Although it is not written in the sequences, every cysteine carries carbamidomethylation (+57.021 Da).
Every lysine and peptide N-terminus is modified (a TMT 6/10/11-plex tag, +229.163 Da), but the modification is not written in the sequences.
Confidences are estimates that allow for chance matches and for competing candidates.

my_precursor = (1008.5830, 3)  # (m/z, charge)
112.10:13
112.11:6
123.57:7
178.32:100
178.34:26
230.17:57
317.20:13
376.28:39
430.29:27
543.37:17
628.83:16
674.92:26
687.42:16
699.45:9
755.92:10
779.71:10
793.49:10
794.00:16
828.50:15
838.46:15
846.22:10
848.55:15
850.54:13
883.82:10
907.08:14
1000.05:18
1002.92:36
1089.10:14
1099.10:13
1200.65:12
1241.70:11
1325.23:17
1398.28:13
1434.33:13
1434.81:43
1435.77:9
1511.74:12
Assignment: SLIGVEYKPVSATGAEDKDK (probable, 90%)
Modifications: only the fixed ones; Chemical formula: C124[13C]16H231N27[15N]4O41; Monoisotopic mass: 3022.7362 Da; Precursor error: -3.0 ppm; Share of listed intensity explained: 37%; Backbone bonds with an ion: 8 of 19; Neutral mass: 3022.727 Da
Assignments: 230.17 = intact tag; 317.20 = b1; 376.28 = y1; 430.29 = b2; 543.37 = b3; 674.92 = b8++; 699.45 = b5; 828.50 = b6; 838.46 = y12++; 848.55 = y3; 1002.92 = precursor-NH3+++

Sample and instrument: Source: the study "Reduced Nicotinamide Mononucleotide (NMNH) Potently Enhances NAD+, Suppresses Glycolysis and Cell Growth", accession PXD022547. The biological source of the sample is Homo sapiens. Recorded for this sample: material: cultured cells. Proteins were proteolysed with trypsin. Instrument: Orbitrap Fusion Lumos (fragmentation by HCD).